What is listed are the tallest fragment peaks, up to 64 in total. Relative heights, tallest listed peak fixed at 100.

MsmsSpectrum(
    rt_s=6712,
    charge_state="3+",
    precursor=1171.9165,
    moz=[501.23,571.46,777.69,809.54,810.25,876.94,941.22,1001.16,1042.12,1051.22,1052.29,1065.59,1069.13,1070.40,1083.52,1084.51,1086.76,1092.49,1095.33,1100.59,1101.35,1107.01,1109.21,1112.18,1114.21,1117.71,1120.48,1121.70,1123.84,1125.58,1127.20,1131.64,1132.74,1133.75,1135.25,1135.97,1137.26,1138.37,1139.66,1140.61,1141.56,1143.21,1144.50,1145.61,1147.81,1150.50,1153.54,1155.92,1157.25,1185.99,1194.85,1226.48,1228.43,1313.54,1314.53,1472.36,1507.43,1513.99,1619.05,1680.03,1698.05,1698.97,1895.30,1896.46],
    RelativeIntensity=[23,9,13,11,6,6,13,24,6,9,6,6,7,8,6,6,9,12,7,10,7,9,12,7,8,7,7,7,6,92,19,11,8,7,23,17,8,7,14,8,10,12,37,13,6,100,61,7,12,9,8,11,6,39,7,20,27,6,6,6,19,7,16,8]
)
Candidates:
- [TMT6plex]-RDPSSNDINGGM[Oxidation]EPTPSTVSTPSPSADLLGLR, 0.90
PTMs: a TMT 6/10/11-plex tag on the N-terminus and oxidation on M12
Elemental formula: C143[13C]4H242N41[15N]O55S
Calculated monoisotopic mass: 3512.7256 Da
Precursor error: +0.6 ppm
Backbone bonds with an ion: 10 of 31
Protein: AP-2 complex subunit alpha-1 (AP2A1, O95782)
Taxon: Homo sapiens
Assigned peaks: b2+ or b7++ = 501.23, y5+ = 571.46, b13++ = 809.54, y9+ = 941.22, b17++ or b7+ = 1001.16, b18++ = 1051.22, y21++ = 1086.76, b19-NH3++ or b19-H2O++ = 1092.49, y11+ = 1125.58, b20-H2O++ or y23-NH3++ = 1135.25, y23++ = 1143.21, b20++ = 1144.50, b21-H2O++ = 1185.99, b21++ = 1194.85, y12+ = 1226.48, b9+ = 1228.43, y13+ = 1313.54, b27++ = 1472.36, y30++ = 1507.43

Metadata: The specimen is from Homo sapiens. Proteolysis was carried out with trypsin. Run on Orbitrap Fusion, fragmented with CID. Fragment masses are of low resolution, good to about 0.5 m/z.